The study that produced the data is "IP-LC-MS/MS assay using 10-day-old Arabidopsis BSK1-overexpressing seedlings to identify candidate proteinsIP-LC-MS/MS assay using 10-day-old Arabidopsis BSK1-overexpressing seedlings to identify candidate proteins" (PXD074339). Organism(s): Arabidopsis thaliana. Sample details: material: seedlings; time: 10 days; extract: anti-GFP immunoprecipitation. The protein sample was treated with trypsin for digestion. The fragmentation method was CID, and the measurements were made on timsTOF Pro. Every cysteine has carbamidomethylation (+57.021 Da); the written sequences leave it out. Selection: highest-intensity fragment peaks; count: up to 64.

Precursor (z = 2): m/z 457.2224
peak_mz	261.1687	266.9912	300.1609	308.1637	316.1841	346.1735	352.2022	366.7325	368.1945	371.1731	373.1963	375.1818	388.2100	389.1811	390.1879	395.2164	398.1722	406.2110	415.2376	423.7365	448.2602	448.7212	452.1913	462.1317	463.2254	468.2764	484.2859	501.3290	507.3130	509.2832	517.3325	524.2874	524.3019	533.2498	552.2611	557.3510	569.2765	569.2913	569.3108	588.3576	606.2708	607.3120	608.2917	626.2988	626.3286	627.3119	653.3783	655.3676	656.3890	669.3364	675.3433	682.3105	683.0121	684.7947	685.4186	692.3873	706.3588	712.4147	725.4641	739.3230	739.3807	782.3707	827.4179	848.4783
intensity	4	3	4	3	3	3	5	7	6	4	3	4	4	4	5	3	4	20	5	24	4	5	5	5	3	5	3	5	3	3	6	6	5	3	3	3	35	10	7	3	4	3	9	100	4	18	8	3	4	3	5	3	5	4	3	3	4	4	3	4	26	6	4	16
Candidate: SSLGYGSSR [0.99]
Elemental formula: C37H60N12O15; Calculated monoisotopic mass: 912.4301 Da; Error: +0.2 ppm; Explained intensity: 40%; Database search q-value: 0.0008; Precursor neutral mass: 912.430 Da
Marked peaks: y_4-17 at 389.1811; y_4 at 406.2110; y_5 at 569.2765; y_6-18 at 608.2917; y_6 at 626.2988; y_7 at 739.3807